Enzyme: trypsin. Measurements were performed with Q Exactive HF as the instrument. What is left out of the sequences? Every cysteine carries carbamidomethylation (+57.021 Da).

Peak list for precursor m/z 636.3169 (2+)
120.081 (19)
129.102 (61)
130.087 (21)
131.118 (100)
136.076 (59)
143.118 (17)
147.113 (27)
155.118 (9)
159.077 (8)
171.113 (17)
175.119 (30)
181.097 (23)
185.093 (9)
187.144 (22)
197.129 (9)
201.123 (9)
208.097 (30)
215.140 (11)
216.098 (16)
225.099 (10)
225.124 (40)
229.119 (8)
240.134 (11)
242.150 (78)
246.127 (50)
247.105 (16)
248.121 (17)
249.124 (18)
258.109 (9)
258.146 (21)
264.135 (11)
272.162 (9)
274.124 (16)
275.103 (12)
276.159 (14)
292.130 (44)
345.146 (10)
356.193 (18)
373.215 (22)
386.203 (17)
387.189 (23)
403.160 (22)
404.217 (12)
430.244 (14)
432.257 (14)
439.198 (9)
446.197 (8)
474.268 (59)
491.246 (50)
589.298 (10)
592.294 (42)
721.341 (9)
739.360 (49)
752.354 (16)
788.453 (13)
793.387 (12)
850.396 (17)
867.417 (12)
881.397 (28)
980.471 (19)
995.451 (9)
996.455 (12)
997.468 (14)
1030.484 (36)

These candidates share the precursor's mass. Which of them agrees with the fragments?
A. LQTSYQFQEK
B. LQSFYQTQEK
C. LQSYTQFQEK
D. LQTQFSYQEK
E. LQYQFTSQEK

Selected: E, LQYQFTSQEK. b and y ions matched: 6 for A, 5 for B, 6 for C, 5 for D and 9 for E.

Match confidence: 0.99
Explained peaks: 120.081 Imm-F, 129.102 y1-H2O, 130.087 y1-NH3, 136.076 Imm-Y, 147.113 y1, 225.124 b2-NH3, 242.150 b2, 258.146 y2-H2O, 276.159 y2, 386.203 y3-H2O, 387.189 y3-NH3, 404.217 y3, 439.198 internal-YQF, 491.246 y4, 592.294 y5, 739.360 y6, 867.417 y7, 1030.484 y8